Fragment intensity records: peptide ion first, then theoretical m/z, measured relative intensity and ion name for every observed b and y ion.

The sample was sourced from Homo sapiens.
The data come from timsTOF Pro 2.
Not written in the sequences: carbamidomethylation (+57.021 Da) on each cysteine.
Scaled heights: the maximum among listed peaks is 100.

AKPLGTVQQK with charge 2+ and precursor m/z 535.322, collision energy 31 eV
410.276 : 100 b4
502.298 : 75 y4
660.367 : 80 y6
773.452 : 89 y7
870.504 : 86 y8

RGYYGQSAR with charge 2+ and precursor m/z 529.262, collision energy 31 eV
246.156 : 100 y2
333.188 : 26 y3
377.193 : 38 b3
518.268 : 37 y5
540.257 : 54 b4
597.278 : 11 b5
681.331 : 26 y6
725.337 : 23 b6
812.369 : 51 b7
844.395 : 75 y7
883.406 : 77 b8
901.416 : 99 y8

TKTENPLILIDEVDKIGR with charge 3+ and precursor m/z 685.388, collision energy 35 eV
336.172 : 85 b6^2+
345.224 : 73 y3
449.256 : 52 b8^2+
460.240 : 23 b4
473.319 : 100 y4
522.788 : 11 y9^2+
562.340 : 12 b10^2+
574.283 : 28 b5
579.330 : 42 y10^2+
588.346 : 57 y5
635.872 : 27 y11^2+
671.336 : 21 b6
684.374 : 21 b12^2+
687.415 : 35 y6
740.940 : 83 y13^2+
784.420 : 45 b7
816.457 : 36 y7
862.483 : 26 y15^2+
897.504 : 31 b8
913.007 : 9 y16^2+
931.484 : 52 y8
1010.588 : 37 b9
1044.568 : 21 y9
1123.672 : 75 b10
1157.652 : 48 y10
1270.737 : 22 y11

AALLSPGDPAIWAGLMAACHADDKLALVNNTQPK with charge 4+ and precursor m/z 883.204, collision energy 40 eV
244.166 : 25 y2
256.166 : 65 b3
369.250 : 27 b4
456.282 : 52 b5
553.334 : 55 b6
587.315 : 44 y5
670.880 : 47 y12^2+
701.358 : 24 y6
800.426 : 44 y7
832.442 : 60 y15^2+
893.473 : 26 b10
912.457 : 65 y16^2+
913.510 : 39 y8
983.494 : 60 y18^2+
984.547 : 78 y9
1006.557 : 100 b11
1049.014 : 27 y19^2+
1097.631 : 11 y10
1105.556 : 52 y20^2+
1134.067 : 24 y21^2+
1169.586 : 59 y22^2+
1262.625 : 95 y23^2+
1263.673 : 30 b13
1319.167 : 15 y24^2+
1320.695 : 47 b14
1403.212 : 47 y26^2+

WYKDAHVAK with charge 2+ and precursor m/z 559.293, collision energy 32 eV
454.277 : 20 y4
593.272 : 69 b4
640.341 : 85 y6
768.436 : 100 y7
900.436 : 44 b7
931.500 : 20 y8

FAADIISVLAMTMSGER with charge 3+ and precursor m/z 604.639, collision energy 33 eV
219.113 : 100 b2
304.162 : 33 y2
361.183 : 30 y3
405.177 : 17 b4
406.175 : 18 y7^2+
448.215 : 15 y4
518.261 : 64 b5
579.255 : 80 y5
680.303 : 64 y6
718.377 : 98 b7
811.344 : 48 y7
817.445 : 41 b8
882.381 : 62 y8
995.465 : 20 y9

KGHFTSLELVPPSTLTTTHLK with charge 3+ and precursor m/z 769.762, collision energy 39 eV
397.256 : 11 y3
450.732 : 36 b8^2+
507.274 : 20 b9^2+
549.811 : 8 y10^2+
571.299 : 15 b5
598.338 : 64 y11^2+
599.351 : 28 y5
658.331 : 5 b6
697.377 : 8 b13^2+
700.399 : 17 y6
771.415 : 100 b7
804.443 : 8 b15^2+
900.457 : 15 b8
914.531 : 14 y8
1013.541 : 42 b9
1024.544 : 4 b19^2+
1098.615 : 23 y10
1112.610 : 15 b10
1195.668 : 13 y11

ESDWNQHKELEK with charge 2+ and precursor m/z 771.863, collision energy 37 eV
276.155 : 91 y2
332.109 : 27 b3
389.239 : 36 y3
518.188 : 49 b4
518.282 : 30 y4
646.377 : 79 y5
760.290 : 66 b6
783.436 : 58 y6
897.349 : 13 b7
911.495 : 29 y7
1025.443 : 100 b8
1025.537 : 39 y8
1154.486 : 36 b9
1211.617 : 60 y9
1267.570 : 43 b10
1396.613 : 13 b11

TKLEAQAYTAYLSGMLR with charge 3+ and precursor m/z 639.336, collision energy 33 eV
336.190 : 13 b6^2+
419.243 : 28 y3
476.265 : 21 y4
503.764 : 34 b9^2+
539.282 : 55 b10^2+
543.314 : 50 b5
563.297 : 100 y5
671.372 : 18 b6
676.381 : 92 y6
742.409 : 53 b7
839.444 : 48 y7
905.473 : 40 b8
910.482 : 18 y8
1006.520 : 18 b9
1011.529 : 20 y9
1077.557 : 17 b10
1174.593 : 12 y10